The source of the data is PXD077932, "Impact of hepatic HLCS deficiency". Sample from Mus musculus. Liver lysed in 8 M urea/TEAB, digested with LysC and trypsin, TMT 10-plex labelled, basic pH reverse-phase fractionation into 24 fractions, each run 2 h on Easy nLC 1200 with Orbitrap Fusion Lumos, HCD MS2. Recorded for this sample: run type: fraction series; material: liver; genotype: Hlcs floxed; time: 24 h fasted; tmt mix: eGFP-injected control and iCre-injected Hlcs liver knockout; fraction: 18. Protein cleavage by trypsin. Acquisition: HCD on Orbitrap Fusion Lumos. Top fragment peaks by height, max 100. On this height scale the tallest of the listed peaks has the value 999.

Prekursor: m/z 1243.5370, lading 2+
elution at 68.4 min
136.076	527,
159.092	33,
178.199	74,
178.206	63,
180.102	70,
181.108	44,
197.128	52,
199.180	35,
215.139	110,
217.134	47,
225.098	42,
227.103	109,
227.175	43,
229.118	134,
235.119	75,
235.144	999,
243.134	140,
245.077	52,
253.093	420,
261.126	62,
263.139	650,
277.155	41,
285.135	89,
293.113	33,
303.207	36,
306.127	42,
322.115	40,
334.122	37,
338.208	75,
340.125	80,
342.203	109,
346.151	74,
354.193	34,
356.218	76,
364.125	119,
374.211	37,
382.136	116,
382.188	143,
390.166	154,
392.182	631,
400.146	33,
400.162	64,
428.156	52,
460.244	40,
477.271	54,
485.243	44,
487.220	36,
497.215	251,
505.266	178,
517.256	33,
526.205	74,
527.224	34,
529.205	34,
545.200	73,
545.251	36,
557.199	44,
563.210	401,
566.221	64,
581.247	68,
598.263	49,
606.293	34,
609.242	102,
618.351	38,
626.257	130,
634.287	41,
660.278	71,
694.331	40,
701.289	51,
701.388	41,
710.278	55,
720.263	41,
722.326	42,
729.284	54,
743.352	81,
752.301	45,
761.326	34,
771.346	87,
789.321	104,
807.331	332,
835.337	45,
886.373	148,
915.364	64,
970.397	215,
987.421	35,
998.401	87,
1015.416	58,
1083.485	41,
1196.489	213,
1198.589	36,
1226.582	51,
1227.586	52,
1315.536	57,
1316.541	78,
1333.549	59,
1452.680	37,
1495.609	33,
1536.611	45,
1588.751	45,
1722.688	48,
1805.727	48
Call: YVELLM[Oxidation]WSDHPEYPFHDEY
Conf.: 98%
Modified residues: oxidation on M6; Molecular formula: C117H152N24O35S; Calculated monoisotopic mass: 2485.0573 Da; Precursor mass error: +0.9 ppm; Bond coverage: 10 of 18; From protein: Aldo-keto reductase family 1 member D1 (Akr1d1, Q8VCX1); Residues: 307-325; Taxon: Mus musculus
Annotated peaks:
y4: 563.210
y5 +F: 710.278
y6 +P: 807.331
y7 +Y: 970.397
y9 +PE: 1196.489
y10 +H: 1333.549
b2 +YV: 263.139
b3 +E: 392.182
b4 +L: 505.266
b5 +L: 618.351
y2-H2O: 293.113
y4-H2O: 545.200
y6-H2O: 789.321
y10-H2O: 1315.536
b6-CH4SO: 701.388
b10-CH4SO: 1226.582
b12-CH4SO: 1452.680
a2: 235.144
a4: 477.271
internal LL-CO: 199.180
internal EL-CO: 215.139
internal DH-CO: 225.098
internal PE: 227.103
internal LL: 227.175
internal VE: 229.118
internal HP: 235.119
internal EL: 243.134
internal DE: 245.077
internal DH: 253.093
internal LM[Oxidation]: 261.126
internal FH: 285.135
internal M[Oxidation]W-CO: 306.127
internal SDH-H2O: 322.115
internal M[Oxidation]W: 334.122
internal ELL-H2O: 338.208
internal SDH: 340.125
internal VEL: 342.203
internal ELL: 356.218
internal HDE-H2O: 364.125
internal LLM[Oxidation]: 374.211
internal HDE: 382.136
internal PFH: 382.188
internal PEY: 390.166
internal FHD: 400.162
internal PEYP: 487.220
internal PFHD: 497.215
internal WSDH: 526.205
internal HPEY: 527.224
internal FHDE: 529.205
internal YPFH: 545.251
internal PFHDE: 626.257
internal PEYPF: 634.287
internal PEYPFH: 771.346
imm(Y): 136.076
imm(W): 159.092
b10-CH4SO M+1: 1227.586
y10-H2O M+1: 1316.541